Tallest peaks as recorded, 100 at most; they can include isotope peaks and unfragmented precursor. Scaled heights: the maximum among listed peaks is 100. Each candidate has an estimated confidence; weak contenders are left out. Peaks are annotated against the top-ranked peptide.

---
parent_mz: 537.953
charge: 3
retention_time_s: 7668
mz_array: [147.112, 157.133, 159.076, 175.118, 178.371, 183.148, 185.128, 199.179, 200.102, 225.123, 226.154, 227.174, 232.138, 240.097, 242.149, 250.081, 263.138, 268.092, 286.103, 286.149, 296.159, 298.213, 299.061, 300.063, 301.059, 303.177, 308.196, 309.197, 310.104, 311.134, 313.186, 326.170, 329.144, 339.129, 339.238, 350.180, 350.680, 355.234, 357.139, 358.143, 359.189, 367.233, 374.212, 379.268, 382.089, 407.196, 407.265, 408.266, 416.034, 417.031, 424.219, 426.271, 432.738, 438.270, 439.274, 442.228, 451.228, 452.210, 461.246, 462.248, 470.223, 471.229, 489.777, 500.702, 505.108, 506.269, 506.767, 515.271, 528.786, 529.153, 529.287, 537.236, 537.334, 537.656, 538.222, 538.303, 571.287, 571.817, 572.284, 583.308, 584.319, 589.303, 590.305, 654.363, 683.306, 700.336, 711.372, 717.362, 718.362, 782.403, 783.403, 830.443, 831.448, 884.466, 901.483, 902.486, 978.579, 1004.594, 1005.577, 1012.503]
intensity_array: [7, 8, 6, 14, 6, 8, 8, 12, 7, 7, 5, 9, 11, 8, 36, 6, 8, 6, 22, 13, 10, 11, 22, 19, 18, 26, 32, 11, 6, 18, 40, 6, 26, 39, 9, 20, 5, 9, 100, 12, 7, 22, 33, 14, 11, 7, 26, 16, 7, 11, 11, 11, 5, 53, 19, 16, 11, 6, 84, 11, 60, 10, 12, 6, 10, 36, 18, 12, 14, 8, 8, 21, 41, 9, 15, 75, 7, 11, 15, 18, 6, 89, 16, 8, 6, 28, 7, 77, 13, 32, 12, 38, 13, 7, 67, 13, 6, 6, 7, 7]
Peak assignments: 175.118 = y1; 232.138 = y2; 303.177 = y3; 374.212 = y4; 461.246 = y5; 589.303 = y6; 717.362 = y7; 830.443 = y8; 901.483 = y9; 515.271 = y10²⁺; 571.817 = y11²⁺; 286.103 = b3; 357.139 = b4; 470.223 = b5; 583.308 = b6; 711.372 = b7; 782.403 = b8; 286.149 = y3-NH3; 571.287 = y6-H2O; 700.336 = y7-NH3; 350.180 = y7-H2O²⁺; 506.269 = y10-H2O²⁺; 268.092 = b3-H2O; 339.129 = b4-H2O; 452.210 = b5-H2O; 329.144 = a4; 442.228 = a5; 157.133 = int. AL-CO; 159.076 = int. SA; 185.128 = int. AL; 199.179 = int. LL-CO; 200.102 = int. QA; 227.174 = int. LL; 242.149 = int. LQ; 298.213 = int. ALL; 313.186 = int. LQA; 355.234 = int. LLQ; 359.189 = int. SSAL; 426.271 = int. ALLQ; 350.680 = y7-H2O²⁺+i; 358.143 = b4+i; 462.248 = y5+i; 471.229 = b5+i; 506.767 = y10-H2O²⁺+i; 590.305 = y6+i; 718.362 = y7+i; 783.403 = b8+i; 831.448 = y8+i; 902.486 = y9+i
Proposed peptides: {"[Gln->pyro-Glu]-QSSALLQALQQSAAGR": 0.99}
PTMs: cyclisation to pyroglutamate on the N-terminus
Share of listed intensity explained: 63%
Cleavages seen: 13 of 15
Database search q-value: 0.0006
Order not fixed by the main ion series: Q1-S3

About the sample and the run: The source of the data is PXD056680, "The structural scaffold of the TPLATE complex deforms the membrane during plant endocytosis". This sample is of Arabidopsis thaliana origin. Purified TPLATE complex crosslinked with DSSO in solution, reduced, alkylated, Trypsin/LysC digested; nanoLC on 50 cm μPAC C18 column, Orbitrap Fusion Lumos data-dependent acquisition with stepped HCD. The sample was digested using trypsin.